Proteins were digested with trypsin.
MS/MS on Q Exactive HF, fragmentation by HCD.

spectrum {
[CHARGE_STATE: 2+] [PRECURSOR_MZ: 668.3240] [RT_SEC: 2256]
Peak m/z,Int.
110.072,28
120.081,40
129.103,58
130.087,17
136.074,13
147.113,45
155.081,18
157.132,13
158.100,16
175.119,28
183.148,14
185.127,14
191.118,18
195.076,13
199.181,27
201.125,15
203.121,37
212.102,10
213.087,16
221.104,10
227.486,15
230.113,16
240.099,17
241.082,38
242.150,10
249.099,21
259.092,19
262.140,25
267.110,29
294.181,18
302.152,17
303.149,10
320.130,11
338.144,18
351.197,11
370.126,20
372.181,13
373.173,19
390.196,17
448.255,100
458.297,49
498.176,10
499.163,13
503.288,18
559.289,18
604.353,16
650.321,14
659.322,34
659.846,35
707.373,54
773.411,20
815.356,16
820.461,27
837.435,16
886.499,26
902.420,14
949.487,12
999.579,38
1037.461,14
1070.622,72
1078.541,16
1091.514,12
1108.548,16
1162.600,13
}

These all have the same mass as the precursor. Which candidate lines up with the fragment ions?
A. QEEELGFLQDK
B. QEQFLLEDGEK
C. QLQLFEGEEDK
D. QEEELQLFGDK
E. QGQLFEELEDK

A, that is, QEEELGFLQDK. Ion matches (b and y): 8 for A, 2 for B, 3 for C, 6 for D and 2 for E.

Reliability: 99%
Assignments: y1 +K 147.11; y2 +D 262.14; y3 +Q 390.20; y4 +L 503.29; y6 +GF 707.37; y7 +L 820.46; y8 +E 949.49; y9 +E 1078.54; y1-H2O 129.10; y1-NH3 130.09; y3-H2O 372.18; y3-NH3 373.17; b2-H2O 240.10; b2-NH3 241.08; b3-NH3 370.13; b4-H2O 498.18; b4-NH3 499.16; b7-H2O 815.36; a2 230.11; parent-H2O²⁺ 659.32; Imm-F 120.08